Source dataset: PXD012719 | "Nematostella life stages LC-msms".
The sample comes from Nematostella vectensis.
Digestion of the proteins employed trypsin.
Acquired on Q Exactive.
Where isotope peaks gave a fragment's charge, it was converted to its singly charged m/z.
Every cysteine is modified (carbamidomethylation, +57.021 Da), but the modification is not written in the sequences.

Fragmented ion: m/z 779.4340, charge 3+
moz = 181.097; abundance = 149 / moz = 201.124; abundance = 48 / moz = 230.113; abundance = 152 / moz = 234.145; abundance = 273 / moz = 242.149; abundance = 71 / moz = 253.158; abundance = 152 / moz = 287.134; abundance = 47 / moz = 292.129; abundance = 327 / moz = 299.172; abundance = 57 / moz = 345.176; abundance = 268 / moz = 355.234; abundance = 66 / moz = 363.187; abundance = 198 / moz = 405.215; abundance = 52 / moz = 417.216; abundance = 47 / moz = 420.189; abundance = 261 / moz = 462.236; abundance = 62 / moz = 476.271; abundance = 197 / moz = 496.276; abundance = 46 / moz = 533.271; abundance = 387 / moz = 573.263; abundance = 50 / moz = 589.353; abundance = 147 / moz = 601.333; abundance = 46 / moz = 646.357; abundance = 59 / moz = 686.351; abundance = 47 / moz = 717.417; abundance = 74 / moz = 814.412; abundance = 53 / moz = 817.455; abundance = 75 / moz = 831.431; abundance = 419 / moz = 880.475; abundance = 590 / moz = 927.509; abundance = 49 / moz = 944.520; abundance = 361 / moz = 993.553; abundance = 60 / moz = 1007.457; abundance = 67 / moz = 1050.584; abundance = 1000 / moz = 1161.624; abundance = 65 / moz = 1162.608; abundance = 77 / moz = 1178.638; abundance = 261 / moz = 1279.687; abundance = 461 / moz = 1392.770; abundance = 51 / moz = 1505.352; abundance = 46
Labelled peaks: 234.145: y(2) | 363.187: y(3) | 476.271: y(4) | 589.353: y(5) | 717.417: y(6) | 880.475: y(7) | 993.553: y(8) | 1050.584: y(9) | 1178.638: y(10) | 1279.687: y(11) | 1392.770: y(12) | 292.129: b(2) | 420.189: b(3) | 533.271: b(4) | 646.357: b(5) | 831.431: b(7) | 944.520: b(8) | 345.176: y(3)-H2O | 1161.624: y(10)-NH3 | 814.412: b(7)-NH3 | 230.113: int. TQ | 242.149: int. QI | 287.134: int. TQG | 299.172: int. IQG | 355.234: int. QII | 405.215: int. LYQ | 462.236: int. QGLY
Proposed sequence: YQQIIQGLITQGLYQLLESK, probability 0.99
PTMs: none
Calculated monoisotopic mass: 2335.2787 Da
Precursor error: +0.6 ppm
Matched intensity: 87%
Bonds covered: 16 of 19
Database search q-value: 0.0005
Protein match: V-type proton ATPase subunit E (NEMVEDRAFT_v1g237075, A7SAS6)
Organism: Nematostella vectensis
Precursor neutral mass: 2335.280 Da